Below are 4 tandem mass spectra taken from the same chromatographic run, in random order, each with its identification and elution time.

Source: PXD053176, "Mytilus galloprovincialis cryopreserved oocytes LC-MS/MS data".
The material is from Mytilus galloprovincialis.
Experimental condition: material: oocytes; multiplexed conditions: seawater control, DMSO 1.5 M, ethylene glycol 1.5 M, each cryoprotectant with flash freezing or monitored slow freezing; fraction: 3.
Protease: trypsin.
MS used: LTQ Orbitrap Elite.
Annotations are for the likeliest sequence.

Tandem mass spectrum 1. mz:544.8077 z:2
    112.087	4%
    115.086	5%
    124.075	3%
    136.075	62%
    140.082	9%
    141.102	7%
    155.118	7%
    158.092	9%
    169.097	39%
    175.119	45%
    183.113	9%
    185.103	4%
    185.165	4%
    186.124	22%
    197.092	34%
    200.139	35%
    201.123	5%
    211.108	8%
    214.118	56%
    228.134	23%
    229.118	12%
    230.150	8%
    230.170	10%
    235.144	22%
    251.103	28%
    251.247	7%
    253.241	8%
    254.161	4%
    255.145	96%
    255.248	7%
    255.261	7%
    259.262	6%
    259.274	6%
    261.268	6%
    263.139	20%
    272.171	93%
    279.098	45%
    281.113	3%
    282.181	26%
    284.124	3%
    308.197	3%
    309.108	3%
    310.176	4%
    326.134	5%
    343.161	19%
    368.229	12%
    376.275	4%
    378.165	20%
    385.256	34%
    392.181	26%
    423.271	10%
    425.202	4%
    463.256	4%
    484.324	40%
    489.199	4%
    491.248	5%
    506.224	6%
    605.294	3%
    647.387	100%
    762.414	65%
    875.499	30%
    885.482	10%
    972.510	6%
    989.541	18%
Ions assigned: imm. R-NH3 at 112.087; imm. Y at 136.075; y1-NH3 at 158.092; y1 at 175.119; a2 at 186.124; b2-NH3 at 197.092; int. NL-CO at 200.139; int. LD-CO at 201.123; b2 at 214.118; int. NL at 228.134; int. LD at 229.118; int. YV-CO at 235.144; int. DY-CO at 251.103; y2-H2O at 254.161; y2-NH3 at 255.145; int. YV at 263.139; y2 at 272.171; int. DY at 279.098; b3-NH3 at 310.176; int. NLD at 343.161; y3-NH3 at 368.229; int. DYV at 378.165; y3 at 385.256; int. LDY at 392.181; b4-NH3 at 425.202; y4 at 484.324; int. LDYV at 491.248; int. NLDY at 506.224; b5 at 605.294; y5 at 647.387; y6 at 762.414; y7 at 875.499; y8-NH3 at 972.510; y8 at 989.541
First choice: VNLDYVIPR (confidence 0.99)
RT (min): 110.9

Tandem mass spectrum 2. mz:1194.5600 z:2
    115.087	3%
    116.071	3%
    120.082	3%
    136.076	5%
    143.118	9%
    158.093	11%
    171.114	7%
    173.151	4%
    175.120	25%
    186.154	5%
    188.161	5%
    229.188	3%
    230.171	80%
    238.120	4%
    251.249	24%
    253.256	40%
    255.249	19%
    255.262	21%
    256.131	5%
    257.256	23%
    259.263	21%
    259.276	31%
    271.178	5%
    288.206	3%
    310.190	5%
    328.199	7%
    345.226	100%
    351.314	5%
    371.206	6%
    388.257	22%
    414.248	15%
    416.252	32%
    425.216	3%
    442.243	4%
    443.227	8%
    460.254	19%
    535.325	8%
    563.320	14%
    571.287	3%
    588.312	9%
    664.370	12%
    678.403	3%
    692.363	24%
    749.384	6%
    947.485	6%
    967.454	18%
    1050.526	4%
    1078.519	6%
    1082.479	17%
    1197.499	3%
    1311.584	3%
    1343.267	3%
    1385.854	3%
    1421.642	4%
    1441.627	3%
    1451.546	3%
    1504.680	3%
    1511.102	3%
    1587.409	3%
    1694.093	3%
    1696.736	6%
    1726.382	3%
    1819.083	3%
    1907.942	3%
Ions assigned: imm. F at 120.082; imm. Y at 136.076; int. GI-CO at 143.118; y1-NH3 at 158.093; int. GI at 171.114; y1 at 175.120; cleaved tag at 230.171; int. GPT-H2O at 238.120; int. GPT at 256.131; y2-NH3 at 271.178; y2 at 288.206; y3-NH3 at 328.199; y3 at 345.226; a1 at 388.257; b1 at 416.252; y4-H2O at 442.243; y4-NH3 at 443.227; y4 at 460.254; a2 at 535.325; b2 at 563.320; y5-NH3 at 571.287; y5 at 588.312; a3 at 664.370; b3 at 692.363; b4 at 749.384; b6 at 947.485; y8 at 967.454; a7 at 1050.526; b7 at 1078.519; y9 at 1082.479; y10 at 1197.499; y12 at 1441.627
First choice: (tmt)-WFEGPTMIDDSYEQN(deam)GIR (confidence 0.99)
RT (min): 165.3

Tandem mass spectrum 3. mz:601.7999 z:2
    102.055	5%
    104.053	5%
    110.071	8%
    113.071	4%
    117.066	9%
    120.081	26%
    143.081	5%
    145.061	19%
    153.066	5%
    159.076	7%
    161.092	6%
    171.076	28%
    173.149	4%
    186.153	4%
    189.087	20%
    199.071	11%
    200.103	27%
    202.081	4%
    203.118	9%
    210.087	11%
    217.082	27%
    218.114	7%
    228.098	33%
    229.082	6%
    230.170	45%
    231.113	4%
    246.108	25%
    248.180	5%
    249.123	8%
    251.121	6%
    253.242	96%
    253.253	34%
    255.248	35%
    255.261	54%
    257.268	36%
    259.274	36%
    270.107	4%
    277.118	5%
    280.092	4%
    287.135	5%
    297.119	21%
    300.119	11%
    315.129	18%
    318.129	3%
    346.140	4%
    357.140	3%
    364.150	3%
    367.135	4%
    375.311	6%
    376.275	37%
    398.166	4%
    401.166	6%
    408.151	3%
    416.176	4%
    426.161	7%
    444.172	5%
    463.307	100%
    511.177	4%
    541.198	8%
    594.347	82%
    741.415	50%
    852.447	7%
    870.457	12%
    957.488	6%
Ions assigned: imm. E at 102.055; imm. M at 104.053; a2 at 117.066; imm. F at 120.081; b2 at 145.061; int. GT at 159.076; int. TS-CO at 161.092; int. TS-H2O at 171.076; int. TS at 189.087; int. SE-H2O at 199.071; int. SE at 217.082; a3 at 218.114; b3-H2O at 228.098; cleaved tag at 230.170; b3 at 246.108; int. EF-CO at 249.123; int. EF at 277.118; int. TSE-H2O at 300.119; b4-H2O at 315.129; int. TSE at 318.129; int. SEF-H2O at 346.140; int. SEF at 364.150; y1 at 376.275; b5-H2O at 444.172; y2 at 463.307; y3 at 594.347; y4 at 741.415; y5-H2O at 852.447; y5 at 870.457; y6 at 957.488
First choice: SGTSEFMSK(tmt) (confidence 0.99)
RT (min): 78.1

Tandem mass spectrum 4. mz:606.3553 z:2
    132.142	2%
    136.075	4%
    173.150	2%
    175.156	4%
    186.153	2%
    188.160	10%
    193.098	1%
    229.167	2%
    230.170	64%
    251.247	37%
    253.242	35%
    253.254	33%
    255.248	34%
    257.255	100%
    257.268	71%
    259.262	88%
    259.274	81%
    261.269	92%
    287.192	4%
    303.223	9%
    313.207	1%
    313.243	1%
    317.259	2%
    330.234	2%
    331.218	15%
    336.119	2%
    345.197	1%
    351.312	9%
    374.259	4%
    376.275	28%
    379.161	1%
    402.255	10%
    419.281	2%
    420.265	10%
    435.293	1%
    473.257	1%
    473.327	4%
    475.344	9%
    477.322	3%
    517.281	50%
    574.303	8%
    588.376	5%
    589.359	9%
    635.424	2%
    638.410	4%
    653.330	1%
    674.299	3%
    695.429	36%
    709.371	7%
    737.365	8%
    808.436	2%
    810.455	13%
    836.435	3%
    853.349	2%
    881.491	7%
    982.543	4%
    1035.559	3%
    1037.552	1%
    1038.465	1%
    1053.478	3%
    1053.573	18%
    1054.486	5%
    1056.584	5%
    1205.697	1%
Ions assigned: imm. Y at 136.075; cleaved tag at 230.170; a1 at 303.223; b1 at 331.218; int. N(deam)GY at 336.119; a2 at 374.259; y1 at 376.275; b2 at 402.255; y2 at 475.344; b3 at 517.281; b4 at 574.303; y3 at 638.410; y4 at 695.429; a5 at 709.371; b5 at 737.365; a6 at 808.436; y5 at 810.455; b6 at 836.435; y6 at 881.491
First choice: (tmt)-TAN(deam)GYVK(tmt) (confidence 0.99)
RT (min): 76.5